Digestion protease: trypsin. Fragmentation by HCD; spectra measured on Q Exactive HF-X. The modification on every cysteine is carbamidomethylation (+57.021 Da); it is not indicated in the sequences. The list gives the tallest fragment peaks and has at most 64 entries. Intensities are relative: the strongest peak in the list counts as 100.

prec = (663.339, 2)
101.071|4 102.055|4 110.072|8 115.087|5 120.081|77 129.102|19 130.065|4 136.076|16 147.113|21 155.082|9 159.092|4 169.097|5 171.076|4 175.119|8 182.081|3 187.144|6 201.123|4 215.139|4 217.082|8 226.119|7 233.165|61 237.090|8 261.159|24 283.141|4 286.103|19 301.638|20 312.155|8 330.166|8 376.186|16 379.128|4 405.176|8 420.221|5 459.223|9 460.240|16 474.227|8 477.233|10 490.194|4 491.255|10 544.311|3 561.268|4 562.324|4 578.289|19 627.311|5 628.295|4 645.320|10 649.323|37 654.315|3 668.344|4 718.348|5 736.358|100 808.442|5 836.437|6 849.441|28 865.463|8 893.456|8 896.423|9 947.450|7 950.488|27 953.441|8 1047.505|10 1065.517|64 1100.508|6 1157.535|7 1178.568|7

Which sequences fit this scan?
1. FLDTLSASATSGR [very strong]

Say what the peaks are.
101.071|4 [none] 102.055|4 [none] 110.072|8 [none] 115.087|5 [none] 120.081|77 [immonium F] 129.102|19 [none] 130.065|4 [none] 136.076|16 [none] 147.113|21 [none] 155.082|9 [none] 159.092|4 [none] 169.097|5 [none] 171.076|4 [none] 175.119|8 [y1] 182.081|3 [none] 187.144|6 [int(TL-28)] 201.123|4 [int(LS)] 215.139|4 [int(TL)] 217.082|8 [int(DT)] 226.119|7 [none] 233.165|61 [a2] 237.090|8 [none] 261.159|24 [b2] 283.141|4 [none] 286.103|19 [none] 301.638|20 [none] 312.155|8 [int(LDT-18)] 330.166|8 [int(LDT)] 376.186|16 [b3] 379.128|4 [none] 405.176|8 [none] 420.221|5 [y4] 459.223|9 [b4-18] 460.240|16 [none] 474.227|8 [y5-17] 477.233|10 [b4] 490.194|4 [none] 491.255|10 [y5] 544.311|3 [none] 561.268|4 [none] 562.324|4 [none] 578.289|19 [y6] 627.311|5 [none] 628.295|4 [none] 645.320|10 [none] 649.323|37 [y7] 654.315|3 [none] 668.344|4 [none] 718.348|5 [y8-18] 736.358|100 [y8] 808.442|5 [none] 836.437|6 [none] 849.441|28 [y9] 865.463|8 [none] 893.456|8 [none] 896.423|9 [none] 947.450|7 [none] 950.488|27 [y10] 953.441|8 [none] 1047.505|10 [y11-18] 1065.517|64 [y11] 1100.508|6 [none] 1157.535|7 [none] 1178.568|7 [none]

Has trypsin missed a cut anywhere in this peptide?
There are none.